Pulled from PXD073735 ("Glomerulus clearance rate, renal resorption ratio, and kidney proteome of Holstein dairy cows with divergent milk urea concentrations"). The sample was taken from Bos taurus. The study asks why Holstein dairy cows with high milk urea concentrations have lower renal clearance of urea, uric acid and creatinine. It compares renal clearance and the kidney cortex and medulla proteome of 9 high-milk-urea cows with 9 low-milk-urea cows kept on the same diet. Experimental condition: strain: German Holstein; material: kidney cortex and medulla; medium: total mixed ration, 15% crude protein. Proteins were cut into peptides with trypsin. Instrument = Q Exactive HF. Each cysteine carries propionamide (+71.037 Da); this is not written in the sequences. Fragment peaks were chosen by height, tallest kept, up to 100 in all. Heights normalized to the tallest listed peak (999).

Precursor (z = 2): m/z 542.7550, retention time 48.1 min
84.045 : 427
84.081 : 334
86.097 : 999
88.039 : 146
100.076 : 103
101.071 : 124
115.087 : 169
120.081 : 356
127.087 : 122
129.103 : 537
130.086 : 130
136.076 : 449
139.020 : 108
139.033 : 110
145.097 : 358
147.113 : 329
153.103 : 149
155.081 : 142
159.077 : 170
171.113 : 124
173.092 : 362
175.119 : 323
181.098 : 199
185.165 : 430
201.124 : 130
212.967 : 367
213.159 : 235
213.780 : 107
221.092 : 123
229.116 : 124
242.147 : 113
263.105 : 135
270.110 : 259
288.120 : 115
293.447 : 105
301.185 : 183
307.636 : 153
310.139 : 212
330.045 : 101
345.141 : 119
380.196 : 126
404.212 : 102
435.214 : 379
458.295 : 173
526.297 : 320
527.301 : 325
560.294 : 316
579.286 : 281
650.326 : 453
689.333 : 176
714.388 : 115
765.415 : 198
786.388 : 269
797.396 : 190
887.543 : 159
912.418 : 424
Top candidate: ATDFAEQFR (prob. 98%)
Modifications: none | Chemical formula: C48H69N13O16 | Precursor mass error: -2.8 ppm | Share of listed intensity explained: 30% | Bonds covered: 5 of 8 | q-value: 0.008 | Protein's organism: Bos taurus
Explained peaks: 84.05 [imm(E-H2O)], 88.04 [imm(D)], 101.07 [imm(Q)], 120.08 [imm(F)], 145.10 [a(2)], 155.08 [b(2)-H2O], 173.09 [b(2)], 175.12 [y(1)], 270.11 [b(3)-H2O], 288.12 [b(3)], 579.29 [y(4)], 650.33 [y(5)], 797.40 [y(6)], 912.42 [y(7)]